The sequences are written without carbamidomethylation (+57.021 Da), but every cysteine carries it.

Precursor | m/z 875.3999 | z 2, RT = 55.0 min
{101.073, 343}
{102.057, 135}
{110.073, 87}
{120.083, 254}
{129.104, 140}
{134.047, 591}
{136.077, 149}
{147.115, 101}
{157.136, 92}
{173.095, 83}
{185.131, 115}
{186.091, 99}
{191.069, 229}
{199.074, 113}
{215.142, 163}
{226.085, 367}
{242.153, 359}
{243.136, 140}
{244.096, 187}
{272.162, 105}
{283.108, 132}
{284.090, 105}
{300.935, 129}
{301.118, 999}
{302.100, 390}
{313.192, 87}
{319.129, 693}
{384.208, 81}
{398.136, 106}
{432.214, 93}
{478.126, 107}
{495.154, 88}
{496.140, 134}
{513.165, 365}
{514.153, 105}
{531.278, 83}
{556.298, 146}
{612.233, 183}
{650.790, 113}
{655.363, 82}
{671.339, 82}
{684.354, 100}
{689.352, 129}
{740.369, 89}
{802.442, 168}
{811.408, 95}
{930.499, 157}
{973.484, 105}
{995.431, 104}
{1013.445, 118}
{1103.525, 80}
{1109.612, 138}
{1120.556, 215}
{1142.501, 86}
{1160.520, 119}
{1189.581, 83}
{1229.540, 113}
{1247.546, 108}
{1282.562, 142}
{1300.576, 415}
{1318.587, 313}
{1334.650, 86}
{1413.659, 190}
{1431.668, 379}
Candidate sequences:
1) ENGDDVFVHFSAIQGD, 99%
Elemental formula: C76H108N20O28 | Calculated mass: 1748.7642 Da | Error: +12.0 ppm | Share of listed intensity explained: 76% | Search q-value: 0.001 | Protein match: Cold-shock protein (RAK27_16310, A0AAW9K9G6) | Location: 21-36 | Neutral mass: 1748.785 Da | Stretches of unproven order: E1-N2, D5-V6, V8-H9
Matched peaks:
m/z 134.05: y1
m/z 191.07: y2
m/z 319.13: y3
m/z 432.21: y4
m/z 973.48: y9
m/z 1120.56: y10
m/z 1334.65: y12
m/z 244.10: b2
m/z 301.12: b3
m/z 1013.45: b9
m/z 1160.52: b10
m/z 1247.55: b11
m/z 1318.59: b12
m/z 1431.67: b13
m/z 302.10: y3-NH3
m/z 1103.53: y10-NH3
m/z 226.09: b2-H2O
m/z 283.11: b3-H2O
m/z 284.09: b3-NH3
m/z 398.14: b4-H2O
m/z 513.17: b5-H2O
m/z 514.15: b5-NH3
m/z 612.23: b6-H2O
m/z 995.43: b9-H2O
m/z 1142.50: b10-H2O
m/z 1229.54: b11-H2O
m/z 1300.58: b12-H2O
m/z 650.79: b12-H2O 2+
m/z 1413.66: b13-H2O
m/z 102.06: a1
m/z 157.14: internal AI-CO
m/z 185.13: internal AI
m/z 186.09: internal QG
m/z 242.15: internal IQ
m/z 272.16: internal SAI
m/z 313.19: internal AIQ
m/z 384.21: internal FVH
m/z 531.28: internal FVHF
m/z 101.07: imm. Q
m/z 110.07: imm. H
m/z 120.08: imm. F

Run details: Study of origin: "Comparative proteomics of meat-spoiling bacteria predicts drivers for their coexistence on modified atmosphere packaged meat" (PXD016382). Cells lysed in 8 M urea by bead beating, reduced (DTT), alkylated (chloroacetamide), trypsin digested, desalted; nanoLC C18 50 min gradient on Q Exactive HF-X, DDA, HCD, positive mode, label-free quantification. Experimental condition: material: bacterial cells; medium: meat simulation medium; time: exponential growth phase. Protease used: trypsin. Precursors were fragmented using HCD; instrument: Q Exactive HF-X.